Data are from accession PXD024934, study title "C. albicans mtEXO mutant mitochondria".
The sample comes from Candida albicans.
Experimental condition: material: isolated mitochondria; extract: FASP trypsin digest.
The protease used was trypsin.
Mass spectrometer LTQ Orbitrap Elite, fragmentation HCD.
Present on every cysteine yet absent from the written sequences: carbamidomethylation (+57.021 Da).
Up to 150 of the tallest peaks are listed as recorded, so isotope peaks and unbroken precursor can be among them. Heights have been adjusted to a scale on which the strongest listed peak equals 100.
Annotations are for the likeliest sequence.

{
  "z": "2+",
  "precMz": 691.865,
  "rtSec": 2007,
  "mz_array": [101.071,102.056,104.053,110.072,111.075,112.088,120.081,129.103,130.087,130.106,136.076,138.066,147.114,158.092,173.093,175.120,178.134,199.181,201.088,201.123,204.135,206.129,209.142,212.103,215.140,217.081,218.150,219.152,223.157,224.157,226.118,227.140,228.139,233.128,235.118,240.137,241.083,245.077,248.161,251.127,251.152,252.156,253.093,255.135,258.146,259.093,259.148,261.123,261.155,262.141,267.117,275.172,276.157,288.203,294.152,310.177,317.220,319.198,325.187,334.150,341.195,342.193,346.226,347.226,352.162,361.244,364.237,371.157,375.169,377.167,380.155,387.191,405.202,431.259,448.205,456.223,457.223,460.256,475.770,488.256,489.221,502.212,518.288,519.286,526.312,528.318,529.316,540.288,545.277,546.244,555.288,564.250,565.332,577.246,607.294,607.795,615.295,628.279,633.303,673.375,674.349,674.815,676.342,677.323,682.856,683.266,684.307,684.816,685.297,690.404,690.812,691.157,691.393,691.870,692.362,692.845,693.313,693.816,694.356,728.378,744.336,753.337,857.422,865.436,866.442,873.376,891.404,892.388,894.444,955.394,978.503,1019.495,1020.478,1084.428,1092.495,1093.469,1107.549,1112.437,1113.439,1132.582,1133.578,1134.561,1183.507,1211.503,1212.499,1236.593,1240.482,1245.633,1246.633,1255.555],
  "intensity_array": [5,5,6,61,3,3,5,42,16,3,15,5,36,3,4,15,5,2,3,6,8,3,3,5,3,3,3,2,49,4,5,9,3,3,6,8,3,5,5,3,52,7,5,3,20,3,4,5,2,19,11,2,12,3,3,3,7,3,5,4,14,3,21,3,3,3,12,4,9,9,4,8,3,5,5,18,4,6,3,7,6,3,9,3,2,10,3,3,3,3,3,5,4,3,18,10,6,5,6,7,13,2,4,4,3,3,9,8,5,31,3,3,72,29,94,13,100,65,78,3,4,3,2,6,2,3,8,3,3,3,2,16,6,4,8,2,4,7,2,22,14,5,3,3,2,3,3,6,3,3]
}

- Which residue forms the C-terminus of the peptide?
  It is lysine (K).

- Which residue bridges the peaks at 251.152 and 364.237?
  The difference is 113.085, which corresponds to leucine or isoleucine (L/I), residue mass 113.084.

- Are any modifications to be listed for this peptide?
  The answer is no.

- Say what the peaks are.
  y(1) +K 147.114, y(2) +E 276.157, y(3) +E 405.202, y(4) +I 518.288, y(5) +D 633.303, y(7) +EE 891.404, y(8) +K 1019.495, y(9) +I 1132.582, y(10) +L 1245.633, b(2) +HL 251.152, b(3) +I 364.237, b(7) 865.436, b(9) +IE 1107.549, b(10) +E 1236.593, y(1)-H2O 129.103, y(1)-NH3 130.087, y(2)-H2O 258.146, y(3)-H2O 387.191, y(5)-H2O 615.295, y(6)-H2O 744.336, y(7)-H2O 873.376, b(3)-H2O 346.226, b(9)-H2O^2 545.277, a(2) 223.157, p-H2O^2 682.856, p^2 691.870, int(ED-CO) 217.081, int(EE-H2O) 241.083, int(ED) 245.077, int(EE) 259.093, immonium E 102.056, immonium H 110.072, immonium H M+1 111.075, y(1)-H2O M+1 130.106, a(2) M+1 224.157, b(2) M+1 252.156, y(2)-H2O M+1 259.148, b(3)-H2O M+1 347.226, b(7) M+1 866.442, y(9) M+1 1133.578, y(10) M+1 1246.633

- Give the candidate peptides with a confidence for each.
  #1 HLIKEEDIEEK [99%]

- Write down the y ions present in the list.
  y1, y2, y3, y4, y5, y7, y8, y9 and y10.